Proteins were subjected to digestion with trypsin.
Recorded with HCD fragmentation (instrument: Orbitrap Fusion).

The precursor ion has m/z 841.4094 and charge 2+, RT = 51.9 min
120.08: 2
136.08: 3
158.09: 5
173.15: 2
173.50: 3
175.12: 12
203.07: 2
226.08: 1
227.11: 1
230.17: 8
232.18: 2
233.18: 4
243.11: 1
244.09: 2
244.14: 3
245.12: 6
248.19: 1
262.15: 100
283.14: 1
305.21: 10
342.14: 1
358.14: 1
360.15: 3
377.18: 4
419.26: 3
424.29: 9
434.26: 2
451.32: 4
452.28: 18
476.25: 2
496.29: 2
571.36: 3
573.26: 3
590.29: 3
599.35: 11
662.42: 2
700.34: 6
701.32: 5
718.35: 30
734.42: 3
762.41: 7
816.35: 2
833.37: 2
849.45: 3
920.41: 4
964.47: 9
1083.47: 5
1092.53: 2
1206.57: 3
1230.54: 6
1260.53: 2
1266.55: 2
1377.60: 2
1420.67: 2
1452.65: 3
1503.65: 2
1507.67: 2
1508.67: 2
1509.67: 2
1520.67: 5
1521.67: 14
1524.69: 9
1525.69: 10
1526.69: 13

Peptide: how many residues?
11 residues long.

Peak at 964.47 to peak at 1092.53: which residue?
Taking the difference yields 128.06, in agreement with glutamine (Q), residue mass 128.06.

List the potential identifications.
[+304.2071]-FFYSDQNVDSR
Reliability: very strong, 99%
Next best: -

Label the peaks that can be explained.
y1 175.12; y2 262.15; y3 377.18; y4 476.25; y5 590.29; y6 718.35; y7 833.37; y8 920.41; y9 1083.47; y10 1230.54; b1 452.28; b2 599.35; b3 762.41; b4 849.45; b5 964.47; b6 1092.53; b7 1206.57; b9 1420.67; y1-NH3 158.09; y2-H2O 244.14; y2-NH3 245.12; y3-NH3 360.15; y5-NH3 573.26; y6-H2O 700.34; y6-NH3 701.32; y7-NH3 816.35; a1 424.29; a2 571.36; a3 734.42; int. SD 203.07; int. QN 243.11; int. DQ 244.09; int. DQN 358.14; imm(F) 120.08; imm(Y) 136.08; tag ion 305.21

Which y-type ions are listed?
y1, y2, y3, y4, y5, y6, y7, y8, y9 and y10.

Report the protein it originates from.
Talin 1 (Tln1, G3V852), residues 197 to 207 (shared; other genes: 1).

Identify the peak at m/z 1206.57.
The identity of the m/z 1206.57 peak is b7: the first 7 residues (FFYSDQN), charge 1+.

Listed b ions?
b1, b2, b3, b4, b5, b6, b7 and b9.